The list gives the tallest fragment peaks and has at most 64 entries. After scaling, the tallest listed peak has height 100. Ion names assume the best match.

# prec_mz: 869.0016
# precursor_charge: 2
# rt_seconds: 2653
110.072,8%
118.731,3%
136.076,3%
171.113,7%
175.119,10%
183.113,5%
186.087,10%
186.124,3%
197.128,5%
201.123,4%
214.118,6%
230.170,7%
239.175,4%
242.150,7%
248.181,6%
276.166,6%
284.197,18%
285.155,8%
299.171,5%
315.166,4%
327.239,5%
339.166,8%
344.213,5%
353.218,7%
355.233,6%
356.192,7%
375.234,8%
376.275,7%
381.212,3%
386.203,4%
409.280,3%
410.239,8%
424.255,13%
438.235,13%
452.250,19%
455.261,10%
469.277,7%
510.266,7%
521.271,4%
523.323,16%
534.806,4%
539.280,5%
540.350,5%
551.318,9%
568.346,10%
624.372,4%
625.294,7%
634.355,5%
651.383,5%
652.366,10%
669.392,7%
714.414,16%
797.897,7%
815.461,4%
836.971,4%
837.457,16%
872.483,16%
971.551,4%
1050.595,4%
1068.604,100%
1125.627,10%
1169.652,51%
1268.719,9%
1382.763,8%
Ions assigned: 171.113 (b2), 175.119 (y1), 183.113 (internal-VT-H2O), 186.087 (internal-AN), 186.124 (internal-NV-CO), 197.128 (internal-PV), 201.123 (internal-VT), 214.118 (internal-NV), 242.150 (internal-GLA), 276.166 (y2), 284.197 (b3), 285.155 (internal-ANV), 299.171 (internal-LAN), 315.166 (internal-NVT), 327.239 (a4), 355.233 (b4), 356.192 (internal-GLAN), 375.234 (y3), 386.203 (internal-ANVT), 452.250 (b5-NH3), 469.277 (b5), 534.806 (y10²⁺), 540.350 (a6), 551.318 (b6-NH3), 568.346 (b6), 651.383 (b7-H2O), 652.366 (b7-NH3), 669.392 (b7), 714.414 (y6), 815.461 (y7), 872.483 (y8), 971.551 (y9), 1050.595 (y10-H2O), 1068.604 (y10), 1169.652 (y11), 1268.719 (y12), 1382.763 (y13)
Possible sequences:
1. LGLANVTPVGTPLEVTR (confidence 99%)
Backbone bonds with an ion: 13 of 16 | Source protein: Cytidine deaminase (DQK91_14575, A0A6P1ZG99) | Location: 197-213 | Protein's organism: Oceanidesulfovibrio marinus | Order not shown by the fragments: L1-G2, P12-E14

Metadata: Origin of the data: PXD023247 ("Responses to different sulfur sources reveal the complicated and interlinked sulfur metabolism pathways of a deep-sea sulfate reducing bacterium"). Derived from Oceanidesulfovibrio marinus. Conditions of this sample: run type: fraction series; strain: CS1; material: cells. Digestion protease: trypsin. Note that the data were acquired on Q Exactive Plus with HCD fragmentation.